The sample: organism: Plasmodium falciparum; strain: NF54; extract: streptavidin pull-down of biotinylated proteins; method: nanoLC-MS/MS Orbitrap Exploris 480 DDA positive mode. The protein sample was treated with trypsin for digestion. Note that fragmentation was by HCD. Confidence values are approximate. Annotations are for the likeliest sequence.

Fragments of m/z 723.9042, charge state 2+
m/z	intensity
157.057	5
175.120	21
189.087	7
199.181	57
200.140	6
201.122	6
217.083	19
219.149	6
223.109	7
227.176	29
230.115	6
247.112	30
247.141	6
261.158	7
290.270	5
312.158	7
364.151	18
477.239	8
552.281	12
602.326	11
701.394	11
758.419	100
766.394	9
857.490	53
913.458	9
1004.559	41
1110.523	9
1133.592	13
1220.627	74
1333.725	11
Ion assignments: 175.12 is y1, 189.09 is internal SE-CO, 199.18 is a2, 201.12 is internal LS, 217.08 is internal SE, 227.18 is b2, 364.15 is internal SEF, 477.24 is internal LSEF, 602.33 is y5, 701.39 is y6, 758.42 is y7, 857.49 is y8, 1004.56 is y9, 1133.59 is y10, 1220.63 is y11, 1333.73 is y12
Match: ILSEFVGVQDALR
Probability correct: 0.99
Molecular formula: C65H107N17O20; Intensity explained: 80%; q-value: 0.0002; Residues the ladder does not order: Q9-L12